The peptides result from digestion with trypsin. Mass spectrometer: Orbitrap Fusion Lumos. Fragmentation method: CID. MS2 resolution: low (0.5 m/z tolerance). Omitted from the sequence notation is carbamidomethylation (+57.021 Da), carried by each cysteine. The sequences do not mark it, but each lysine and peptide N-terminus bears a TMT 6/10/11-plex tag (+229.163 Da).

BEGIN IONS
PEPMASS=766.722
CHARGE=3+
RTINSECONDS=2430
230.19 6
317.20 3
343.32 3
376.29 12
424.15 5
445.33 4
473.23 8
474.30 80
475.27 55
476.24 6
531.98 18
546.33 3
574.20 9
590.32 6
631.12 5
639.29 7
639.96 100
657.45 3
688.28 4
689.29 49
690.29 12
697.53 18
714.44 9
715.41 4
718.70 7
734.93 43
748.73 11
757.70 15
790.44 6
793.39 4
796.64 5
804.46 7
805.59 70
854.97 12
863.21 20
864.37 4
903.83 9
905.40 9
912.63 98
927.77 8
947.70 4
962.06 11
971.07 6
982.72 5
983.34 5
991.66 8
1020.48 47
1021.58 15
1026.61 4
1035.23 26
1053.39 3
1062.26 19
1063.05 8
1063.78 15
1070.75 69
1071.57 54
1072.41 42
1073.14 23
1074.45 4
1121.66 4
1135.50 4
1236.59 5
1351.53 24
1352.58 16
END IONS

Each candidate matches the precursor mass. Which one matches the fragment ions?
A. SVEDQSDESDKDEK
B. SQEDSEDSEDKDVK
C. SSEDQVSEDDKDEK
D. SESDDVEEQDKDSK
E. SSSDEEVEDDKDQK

Option B, SQEDSEDSEDKDVK.

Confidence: secure, 99%
Fragment matches:
317.20  b1
376.29  y1
445.33  b2
474.30  y4²⁺
531.98  y5²⁺
546.33  a3
574.20  b3
590.32  y3
639.96  y7²⁺
689.29  b4
690.29  b4 isotope
697.53  y8²⁺
805.59  y10²⁺
854.97  b11²⁺
863.21  y11²⁺
903.83  b12-H2O²⁺ or b12-NH3²⁺
905.40  b6
912.63  b12²⁺
947.70  y4
962.06  b13²⁺
991.66  y13²⁺
1020.48  b7
1021.58  b7 isotope
1236.59  b9
1351.53  b10
1352.58  b10 isotope